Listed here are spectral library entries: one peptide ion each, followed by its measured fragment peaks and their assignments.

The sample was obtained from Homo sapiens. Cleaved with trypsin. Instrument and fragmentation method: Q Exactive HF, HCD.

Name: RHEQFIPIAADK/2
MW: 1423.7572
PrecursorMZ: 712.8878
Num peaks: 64
101.072 18 immonium Q
102.056 9 immonium E
110.072 42 immonium H
120.081 39 immonium F
129.103 73 y1-H2O+
130.087 31 y1-NH3+
136.076 26
147.059 18
147.113 57 y1+
157.109 8
171.077 8
175.119 27
183.150 12 internal IP-CO
189.088 9
200.139 15
211.144 12 internal IP
217.081 10
226.119 10
227.176 9
228.135 12
242.151 9
244.131 9 y2-H2O+
244.166 17
262.141 37 y2+
276.136 9 internal QF
282.181 20 internal PIA
333.177 32 y3+
349.675 9
404.215 40 y4+
406.215 19 b6++
423.209 8 b3+
437.733 8
454.742 19 b7++
468.247 17 internal PIAAD
473.252 9
511.285 8 b8++
546.797 10 b9++
614.345 77
659.843 15
681.356 10
695.322 9
698.339 25 b5+
703.332 13
703.812 17
704.371 14 p-NH3++
707.673 25
733.334 10
734.354 9
783.432 48 a6+
797.342 9
798.339 10
811.422 100 b6+
841.394 8
897.421 9
974.471 9
993.567 20 a8+
1004.549 8
1021.557 26 b8+
1064.603 13 a9+
1091.582 9
1092.596 30 b9+
1135.648 13
1163.635 19 b10+
1278.664 27 b11+
Certainty: 99%

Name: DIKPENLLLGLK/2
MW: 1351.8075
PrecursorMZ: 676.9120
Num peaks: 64
101.071 3
110.072 3
115.087 2
120.081 13
127.087 2
129.102 100 y1-H2O+
130.087 2 y1-NH3+
136.076 4
147.113 7 y1+
155.082 2
169.134 5
175.119 6
191.085 5
197.129 3
201.123 14 a2+
219.080 4
226.155 2
229.119 3 b2+
233.165 4
242.186 2 y2-H2O+
254.151 2
303.390 3
317.219 5 y3+
318.146 2
341.148 2 internal PEN
370.212 4
398.204 4
430.304 6 y4+
454.230 3 internal PENL
469.276 2
479.264 2
497.273 3
498.808 5 y9++
539.320 2
543.390 3 y5+
545.304 2
554.339 4 y10-NH3++
562.857 16 y10++
567.312 4 internal PENLL
619.901 2
644.374 5
645.367 2
663.371 3
680.398 3 internal PENLLL
692.408 3
720.393 3
737.417 2
757.457 11
770.513 3 y7+
820.470 5
821.459 3
856.526 17
899.554 3 y8+
933.551 4
955.600 12
978.601 2 y9-H2O+
996.611 58 y9+
1004.581 4
1005.598 2
1054.666 2
1093.999 2
1105.641 2
1124.713 3 y10+
1363.756 3
Certainty: 99%